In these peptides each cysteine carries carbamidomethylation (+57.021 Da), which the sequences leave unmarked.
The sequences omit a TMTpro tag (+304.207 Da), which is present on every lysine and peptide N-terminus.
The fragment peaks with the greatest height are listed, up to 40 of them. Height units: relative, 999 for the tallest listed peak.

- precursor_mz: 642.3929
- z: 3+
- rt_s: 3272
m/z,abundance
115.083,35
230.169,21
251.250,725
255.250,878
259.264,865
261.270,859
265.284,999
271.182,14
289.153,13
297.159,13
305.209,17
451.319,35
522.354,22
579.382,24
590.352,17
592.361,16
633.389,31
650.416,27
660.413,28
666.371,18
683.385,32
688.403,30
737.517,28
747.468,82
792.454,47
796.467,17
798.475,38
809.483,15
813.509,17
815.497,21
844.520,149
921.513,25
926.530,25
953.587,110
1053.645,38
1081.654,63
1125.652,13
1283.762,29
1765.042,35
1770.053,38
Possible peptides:
1. KTDQPPQAK [good, 90%]
Modified residues: only the fixed ones; Mass error: +0.3 ppm; Bond coverage: 7 of 8; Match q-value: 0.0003
Ion assignments:
y1 +K: 451.319
y2 +A: 522.354
y3 +Q: 650.416
y4 +P: 747.468
y5 +P: 844.520
b1 +K: 737.517
b3 +TD: 953.587
b4 +Q: 1081.654
y3-NH3: 633.389

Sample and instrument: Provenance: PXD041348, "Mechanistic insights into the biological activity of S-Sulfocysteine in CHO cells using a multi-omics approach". Derived from Cricetulus griseus. Recorded for this sample: run type: fraction series; strain: CHO-K1 GS; material: cells; extract: tryptic peptides, high pH reversed-phase fraction; fraction: fraction 3. Proteolysis was carried out with trypsin. Acquired on timsTOF Pro.